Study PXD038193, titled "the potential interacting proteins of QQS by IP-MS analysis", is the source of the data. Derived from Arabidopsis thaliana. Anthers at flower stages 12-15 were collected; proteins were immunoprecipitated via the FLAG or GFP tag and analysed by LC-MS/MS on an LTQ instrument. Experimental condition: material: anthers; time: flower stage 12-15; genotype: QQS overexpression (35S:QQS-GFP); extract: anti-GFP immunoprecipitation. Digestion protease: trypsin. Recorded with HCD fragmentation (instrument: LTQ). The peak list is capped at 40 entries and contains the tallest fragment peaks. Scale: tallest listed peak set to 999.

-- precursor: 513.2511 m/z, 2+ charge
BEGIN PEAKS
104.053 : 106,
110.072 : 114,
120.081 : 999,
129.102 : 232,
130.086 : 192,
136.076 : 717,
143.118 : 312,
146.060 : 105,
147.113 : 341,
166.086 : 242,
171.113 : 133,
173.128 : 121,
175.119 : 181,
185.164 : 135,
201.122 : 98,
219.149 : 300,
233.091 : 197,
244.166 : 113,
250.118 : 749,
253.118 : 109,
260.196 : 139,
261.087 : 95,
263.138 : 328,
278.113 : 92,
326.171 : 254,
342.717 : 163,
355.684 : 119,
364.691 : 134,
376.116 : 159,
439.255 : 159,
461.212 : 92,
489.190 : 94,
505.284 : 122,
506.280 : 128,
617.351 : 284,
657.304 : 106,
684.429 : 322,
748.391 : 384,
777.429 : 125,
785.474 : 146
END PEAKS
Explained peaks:
ion	m/z
y1 +K	147.113
y2 +L	260.196
y5 +EDL	617.351
y6 +M	748.391
b2 +NY	278.113
y1-H2O	129.102
y1-NH3	130.086
b2-NH3	261.087
a2	250.118
int. MED	376.116
imm(M)	104.053
imm(Y)	136.076
Interpretation: NYMEDLLK
Reliability: 99%
Modifications: none | Formula: C45H72N10O15S | Monoisotopic mass: 1024.4899 Da | Bonds covered: 4 of 7 | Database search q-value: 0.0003 | Measured neutral mass: 1024.488 Da | Residues whose order the peaks leave open: N1-Y2, E4-L6